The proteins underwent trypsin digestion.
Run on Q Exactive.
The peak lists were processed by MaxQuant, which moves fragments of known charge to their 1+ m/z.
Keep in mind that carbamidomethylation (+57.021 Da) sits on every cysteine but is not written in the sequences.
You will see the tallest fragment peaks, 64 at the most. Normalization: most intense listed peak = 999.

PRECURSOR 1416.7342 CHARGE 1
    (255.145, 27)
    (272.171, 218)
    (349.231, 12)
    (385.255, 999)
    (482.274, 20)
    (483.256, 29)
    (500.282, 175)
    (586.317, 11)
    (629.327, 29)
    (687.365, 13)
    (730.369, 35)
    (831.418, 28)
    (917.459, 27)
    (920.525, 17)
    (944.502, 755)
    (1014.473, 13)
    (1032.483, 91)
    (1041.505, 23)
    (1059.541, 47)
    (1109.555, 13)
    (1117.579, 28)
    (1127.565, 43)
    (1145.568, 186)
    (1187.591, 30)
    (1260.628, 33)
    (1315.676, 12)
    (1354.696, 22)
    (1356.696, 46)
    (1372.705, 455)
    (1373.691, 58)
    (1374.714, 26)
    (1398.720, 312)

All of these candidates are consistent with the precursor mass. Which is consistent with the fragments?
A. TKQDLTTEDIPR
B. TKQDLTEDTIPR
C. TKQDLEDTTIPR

TKQDLTTEDIPR, listed as A. Matching the b and y ions to the spectrum gives 15 for A, 12 for B and 10 for C.

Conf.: near certain, 99%
Marked peaks:
272.171 y2
385.255 y3
482.274 y4-H2O
500.282 y4
586.317 b5
629.327 y5
687.365 b6
730.369 y6
831.418 y7
917.459 b8
944.502 y8
1014.473 b9-H2O
1032.483 b9
1059.541 y9
1117.579 a10
1127.565 b10-H2O
1145.568 b10
1187.591 y10
1315.676 y11
1398.720 prec-H2O